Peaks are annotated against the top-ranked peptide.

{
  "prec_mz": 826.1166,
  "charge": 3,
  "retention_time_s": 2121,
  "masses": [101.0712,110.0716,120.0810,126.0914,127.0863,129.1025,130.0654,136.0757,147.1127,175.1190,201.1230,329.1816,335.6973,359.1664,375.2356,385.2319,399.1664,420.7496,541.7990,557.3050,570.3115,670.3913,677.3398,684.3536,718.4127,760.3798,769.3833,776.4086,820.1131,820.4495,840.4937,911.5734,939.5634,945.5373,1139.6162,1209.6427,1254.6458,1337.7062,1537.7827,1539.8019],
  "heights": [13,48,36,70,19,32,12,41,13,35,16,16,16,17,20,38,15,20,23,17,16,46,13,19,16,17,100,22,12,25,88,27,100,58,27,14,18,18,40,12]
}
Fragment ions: y1 = 175.1190 | y3 = 375.2356 | y6 = 718.4127 | y8 = 945.5373 | y9 2+ = 541.7990 | y10 = 1139.6162 | y10 2+ = 570.3115 | y11 = 1254.6458 | y13 = 1537.7827 | y13 2+ = 769.3833 | b3 = 359.1664 | b5 = 557.3050 | b6 = 670.3913 | b6 2+ = 335.6973 | b7 2+ = 385.2319 | b8 = 840.4937 | b8 2+ = 420.7496 | b9 = 939.5634 | y13-H2O 2+ = 760.3798 | a9 = 911.5734 | precursor-H2O 3+ = 820.1131 | SL internal = 201.1230 | GK[Acetyl]T internal = 329.1816 | PWD internal = 399.1664 | immonium H = 110.0716 | immonium K(ac)-NH3 = 126.0914 | precursor-H2O 3+ iso1 = 820.4495
Sequence: RSDVVIVAVPWDGHGK[Acetyl]TLESLR (almost certain, 99%)
Mods: acetylation on K16
Elemental formula: C110H178N32O33
Cleavages seen: 13 of 21
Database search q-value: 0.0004
Protein: Oxidoreductase (SCO2262, Q9RKR6)
Measured neutral mass: 2475.328 Da

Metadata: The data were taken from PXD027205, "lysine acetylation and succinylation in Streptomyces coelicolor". In terms of species, the sample is from Streptomyces coelicolor. Sample details: strain: M145; material: mycelium cells; medium: TSB with 50 mM glucose; time: log phase, 2 days. The protein sample was treated with trypsin for digestion. The instrument was Q Exactive HF-X, and the fragmentation method was HCD.